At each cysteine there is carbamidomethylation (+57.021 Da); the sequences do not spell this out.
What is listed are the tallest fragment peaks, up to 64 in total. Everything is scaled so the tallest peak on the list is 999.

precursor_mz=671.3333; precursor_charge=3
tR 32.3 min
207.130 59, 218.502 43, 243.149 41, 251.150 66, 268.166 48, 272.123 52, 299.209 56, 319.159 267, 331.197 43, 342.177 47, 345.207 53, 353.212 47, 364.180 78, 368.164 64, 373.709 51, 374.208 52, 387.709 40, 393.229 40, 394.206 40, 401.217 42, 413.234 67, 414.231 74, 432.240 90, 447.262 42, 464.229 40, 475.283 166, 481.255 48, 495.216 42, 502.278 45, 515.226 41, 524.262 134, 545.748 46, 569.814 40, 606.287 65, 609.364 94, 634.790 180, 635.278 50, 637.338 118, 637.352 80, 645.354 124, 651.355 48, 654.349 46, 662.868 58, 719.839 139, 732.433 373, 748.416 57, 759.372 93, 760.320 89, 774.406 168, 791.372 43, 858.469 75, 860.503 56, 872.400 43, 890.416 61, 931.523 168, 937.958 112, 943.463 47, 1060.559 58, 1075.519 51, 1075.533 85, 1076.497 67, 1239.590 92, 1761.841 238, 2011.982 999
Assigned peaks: {"y3": 319.159, "y4": 432.240, "y7": 645.354, "y10": 858.469, "y12": 1075.519, "y18": 1761.841, "y19++": 937.958, "b2": 251.150, "b4": 481.255, "b6": 637.352, "b7": 774.406, "b7++": 387.709, "b11++": 606.287, "b12++": 634.790, "b14++": 719.839, "y4-H2O": 414.231, "b3-H2O": 364.180, "precursor": 2011.982}
Ranking:
- HIMVVGHYGCGGVAAAIDGK	0.99
Modified residues: only the fixed ones | Molecular formula: C87H138N26O25S2 | Theoretical neutral mass: 2010.9768 Da | Precursor error: +0.6 ppm | Backbone bonds with an ion: 13 of 19 | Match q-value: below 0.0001 | Species: Caulobacter vibrioides

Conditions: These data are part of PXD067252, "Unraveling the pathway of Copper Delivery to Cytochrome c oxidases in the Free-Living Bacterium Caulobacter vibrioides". Sample organism: Caulobacter vibrioides NA1000. The sample: strain: NA1000; material: whole cells. Digestion was done with trypsin. Acquired on timsTOF Pro.